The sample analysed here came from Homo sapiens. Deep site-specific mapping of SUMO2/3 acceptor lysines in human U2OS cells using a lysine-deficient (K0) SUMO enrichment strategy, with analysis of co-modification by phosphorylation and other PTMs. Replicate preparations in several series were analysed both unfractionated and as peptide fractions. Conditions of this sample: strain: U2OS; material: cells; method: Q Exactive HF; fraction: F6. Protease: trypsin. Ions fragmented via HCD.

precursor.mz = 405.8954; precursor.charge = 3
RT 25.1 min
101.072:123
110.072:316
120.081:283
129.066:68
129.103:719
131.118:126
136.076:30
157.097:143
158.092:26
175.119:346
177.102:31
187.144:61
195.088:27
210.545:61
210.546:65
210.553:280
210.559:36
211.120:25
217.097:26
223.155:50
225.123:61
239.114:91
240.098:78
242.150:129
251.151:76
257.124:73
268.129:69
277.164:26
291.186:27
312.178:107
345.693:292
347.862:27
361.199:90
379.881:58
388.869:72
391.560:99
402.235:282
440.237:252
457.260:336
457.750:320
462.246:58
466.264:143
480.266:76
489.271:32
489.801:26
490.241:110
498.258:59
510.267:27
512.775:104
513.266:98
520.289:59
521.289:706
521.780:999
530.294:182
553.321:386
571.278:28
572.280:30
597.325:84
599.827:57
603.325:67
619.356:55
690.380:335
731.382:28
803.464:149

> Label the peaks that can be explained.
y8-NH3++ (521.780) | a1 (129.103) | b8++ (521.289) | y4 (553.321) | y1 (175.119) | y5 (690.380) | y7-NH3++ (457.750) | imm(H) (110.072) | y5++ (345.693) | y6++ (402.235) | y3 (440.237) | y8++ (530.294) | y6 (803.464) | y7++ (466.264) | b1 (157.097) | internal-QL (242.150) | imm(Q) (101.072) | y2 (312.178) | b8-NH3++ (512.775) | internal-LH (251.151) | internal-QQ (257.124) | b2-NH3 (268.129) | internal-LH-CO (223.155) | y1-NH3 (158.092) | y4++ (277.164)

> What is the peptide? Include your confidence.
[Carbamyl]-LQQLHLQHR
Probability: 0.99
Close rivals: none

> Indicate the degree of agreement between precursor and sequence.
We calculate m/z 405.8950, so the error is +0.9 ppm.